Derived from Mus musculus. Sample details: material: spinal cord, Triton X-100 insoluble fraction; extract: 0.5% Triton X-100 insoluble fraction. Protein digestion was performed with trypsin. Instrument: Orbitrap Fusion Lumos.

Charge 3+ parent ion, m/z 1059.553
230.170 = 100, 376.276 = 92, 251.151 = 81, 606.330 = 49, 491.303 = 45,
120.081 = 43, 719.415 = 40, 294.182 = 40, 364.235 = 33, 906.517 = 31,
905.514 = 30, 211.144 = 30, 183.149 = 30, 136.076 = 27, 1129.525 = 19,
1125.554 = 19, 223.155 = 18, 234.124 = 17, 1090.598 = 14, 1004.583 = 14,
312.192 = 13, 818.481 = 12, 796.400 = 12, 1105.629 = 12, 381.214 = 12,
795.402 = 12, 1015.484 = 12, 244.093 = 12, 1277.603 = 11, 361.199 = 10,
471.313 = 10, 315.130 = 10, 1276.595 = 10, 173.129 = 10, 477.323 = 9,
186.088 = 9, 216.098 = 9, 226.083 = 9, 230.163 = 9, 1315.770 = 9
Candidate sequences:
1. LHLQSTDYGNFLANEASPLTVSVIDDK[TMT6plex] - near certain, 99%
Mods: a TMT 6/10/11-plex tag on K27
Elemental formula: C138[13C]4H223N34[15N]O47
Calculated mass: 3175.6240 Da
Bonds covered: 15 of 26
Protein's organism: Mus musculus
Neutral mass: 3175.637 Da
What each peak is: 120.081 [imm F], 136.076 [imm Y], 183.149 [PL-CO internal], 186.088 [AN internal], 211.144 [PL internal], 216.098 [QS internal], 223.155 [a2], 226.083 [NE-H2O internal], 230.170 [intact tag], 244.093 [NE internal], 251.151 [b2], 294.182 [PLT-H2O internal], 312.192 [PLT internal], 315.130 [ANE internal], 364.235 [b3], 376.276 [y1], 491.303 [y2], 606.330 [y3], 719.415 [y4], 795.402 [b7], 796.400 [b7 13C], 818.481 [y5], 905.514 [y6], 906.517 [y6 13C], 1004.583 [y7], 1015.484 [b9], 1105.629 [y8], 1129.525 [b10], 1276.595 [b11], 1277.603 [b11 13C], 1315.770 [y10]